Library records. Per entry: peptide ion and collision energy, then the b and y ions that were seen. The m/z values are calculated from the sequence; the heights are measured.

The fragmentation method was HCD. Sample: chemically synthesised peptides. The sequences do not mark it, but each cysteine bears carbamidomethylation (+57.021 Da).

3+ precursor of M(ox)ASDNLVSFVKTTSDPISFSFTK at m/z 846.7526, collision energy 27
147.113 : 6 = y1
219.080 : 80 = b2
248.160 : 9 = y2
306.112 : 12 = b3
395.229 : 9 = y3
463.753 : 12 = y8 2+
482.261 : 14 = y4
535.182 : 8 = b5
629.329 : 12 = y5
648.266 : 15 = b6
716.361 : 24 = y6
729.877 : 35 = y13 2+
747.334 : 12 = b7
779.412 : 15 = y14 2+
806.880 : 12 = b15 2+
829.445 : 6 = y7
852.946 : 11 = y15 2+
896.462 : 69 = y16 2+
926.498 : 81 = y8
945.996 : 55 = y17 2+
1002.538 : 19 = y18 2+
1041.525 : 19 = y9
1059.560 : 19 = y19 2+
1080.503 : 6 = b10
1117.073 : 23 = y20 2+
1128.557 : 30 = y10
1160.589 : 100 = y21 2+
1196.108 : 15 = y22 2+
1229.605 : 18 = y11
1330.652 : 30 = y12
1458.747 : 11 = y13

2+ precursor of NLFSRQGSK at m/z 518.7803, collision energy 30
147.113 : 19 = y1
228.134 : 20 = b2
405.217 : 21 = y7 2+
461.759 : 16 = y8 2+
662.358 : 46 = y6
809.426 : 100 = y7
890.448 : 12 = b8

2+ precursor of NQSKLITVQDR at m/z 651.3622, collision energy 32
175.119 : 23 = y1
243.109 : 56 = b2
290.146 : 4 = y2
330.141 : 15 = b3
418.204 : 11 = y3
458.236 : 7 = b4
486.795 : 8 = y8 2+
517.273 : 15 = y4
530.311 : 13 = y9 2+
571.320 : 19 = b5
594.341 : 6 = y10 2+
618.321 : 72 = y5
684.404 : 8 = b6
731.405 : 90 = y6
785.452 : 1 = b7
844.489 : 100 = y7
884.520 : 1 = b8
972.584 : 31 = y8
1059.616 : 66 = y9
1127.605 : 2 = b10
1187.674 : 1 = y10

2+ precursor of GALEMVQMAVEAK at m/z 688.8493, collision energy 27
129.066 : 3 = b2
147.113 : 8 = y1
218.150 : 20 = y2
242.150 : 37 = b3
347.193 : 27 = y3
371.193 : 31 = b4
438.236 : 3 = y8 2+
446.261 : 19 = y4
502.233 : 20 = b5
503.757 : 3 = y9 2+
517.298 : 20 = y5
568.278 : 2 = y10 2+
601.301 : 16 = b6
624.820 : 9 = y11 2+
648.339 : 36 = y6
729.360 : 7 = b7
776.397 : 78 = y7
860.400 : 7 = b8
875.466 : 91 = y8
931.438 : 7 = b9
1006.506 : 100 = y9
1030.506 : 5 = b10
1135.549 : 62 = y10

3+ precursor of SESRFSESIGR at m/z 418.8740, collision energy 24
175.119 : 3 = y1
216.632 : 1 = y4 2+
217.082 : 15 = b2
232.140 : 11 = y2
345.224 : 7 = y3
347.661 : 3 = b6 2+
412.183 : 3 = b7 2+
432.257 : 17 = y4
455.699 : 1 = b8 2+
460.215 : 2 = b4
476.254 : 3 = y8 2+
519.770 : 100 = y9 2+
561.299 : 5 = y5
584.291 : 15 = y10 2+
607.283 : 3 = b5
648.331 : 1 = y6
694.315 : 2 = b6
823.358 : 2 = b7
910.390 : 2 = b8